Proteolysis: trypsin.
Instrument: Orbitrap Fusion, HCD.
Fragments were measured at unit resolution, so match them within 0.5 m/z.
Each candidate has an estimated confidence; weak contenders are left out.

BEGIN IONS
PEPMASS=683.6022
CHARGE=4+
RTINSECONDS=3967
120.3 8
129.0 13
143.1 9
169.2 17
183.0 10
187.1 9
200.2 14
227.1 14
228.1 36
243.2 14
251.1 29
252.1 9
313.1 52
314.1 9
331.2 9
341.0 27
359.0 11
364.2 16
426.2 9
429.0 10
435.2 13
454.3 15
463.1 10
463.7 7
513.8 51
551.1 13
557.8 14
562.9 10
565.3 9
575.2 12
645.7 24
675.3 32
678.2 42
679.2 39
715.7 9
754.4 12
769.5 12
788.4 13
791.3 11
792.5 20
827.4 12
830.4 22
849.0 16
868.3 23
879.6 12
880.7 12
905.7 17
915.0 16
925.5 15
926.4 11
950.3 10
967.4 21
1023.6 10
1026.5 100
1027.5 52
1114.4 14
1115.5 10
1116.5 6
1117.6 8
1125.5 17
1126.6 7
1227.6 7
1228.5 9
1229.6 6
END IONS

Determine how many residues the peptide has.
Number of residues: 23.

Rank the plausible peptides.
- LHIAQDINQDNLELFVNSYNSRK (0.99)

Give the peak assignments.
imm(F) at 120.3; y1-H2O at 129.0; b2 at 251.1; b3 at 364.2; b4 at 435.2; y9++ at 557.8; b6 at 678.2; y6 at 754.4; b7 at 791.3; y13++ at 792.5; y7 at 868.3; y8-NH3 at 950.3; y8 at 967.4; y9 or b19++ at 1114.4; y10 at 1227.6

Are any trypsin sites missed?
Yes: after R22 (1 in all).

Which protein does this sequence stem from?
Protein NDRG3 (ndrg3, Q6GQL1), residues 211 to 233 (shared; other genes: 3).

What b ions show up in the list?
b2, b3, b4, b6 and b7.